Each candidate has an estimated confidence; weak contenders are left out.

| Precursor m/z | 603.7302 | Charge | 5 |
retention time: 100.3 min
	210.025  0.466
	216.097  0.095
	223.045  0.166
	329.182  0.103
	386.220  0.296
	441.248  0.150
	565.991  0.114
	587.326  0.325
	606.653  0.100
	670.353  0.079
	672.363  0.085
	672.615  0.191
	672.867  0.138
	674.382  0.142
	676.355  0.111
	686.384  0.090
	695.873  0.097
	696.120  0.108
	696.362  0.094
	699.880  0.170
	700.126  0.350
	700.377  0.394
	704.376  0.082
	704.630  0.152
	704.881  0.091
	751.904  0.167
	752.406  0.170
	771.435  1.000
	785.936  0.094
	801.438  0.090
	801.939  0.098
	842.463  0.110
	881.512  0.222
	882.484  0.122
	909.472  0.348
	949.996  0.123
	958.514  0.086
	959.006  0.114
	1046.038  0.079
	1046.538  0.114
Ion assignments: 674.382 y6+ | 771.435 y7+ +P | 386.220 y7++ | 686.384 y12++ | 751.904 y13++ +M | 801.438 y14++ +V | 909.472 y16++ +SE | 606.653 y16+++ | 959.006 y17++ +V | 1046.038 y19++ +SS | 329.182 b3+ +SIQ | 441.248 y8-H2O++ | 949.996 y17-H2O++ | 216.097 int. QS | 752.406 y13++ 13C | 801.939 y14++ 13C | 1046.538 y19++ 13C
Best match: SIQSGPLKISSVSEVMKESKQPASQLQK - fairly confident, 90%
Modifications: none
Formula: C129H224N36O44S
Calculated monoisotopic mass: 3013.6118 Da
Error: +0.9 ppm
Matched intensity: 46%
Backbone bonds with an ion: 9 of 27
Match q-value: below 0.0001
Source protein: MICOS complex subunit MIC60 (IMMT, Q16891)
Position in protein: 103-130
Neutral mass: 3013.615 Da
Residues whose order the peaks leave open: S1-Q3, S4-I9, S13-E14, K17-Q21, A23-K28

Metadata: Organisms in this study: Homo sapiens and Mus musculus. The proteins were cleaved with trypsin. Instrument = Q Exactive.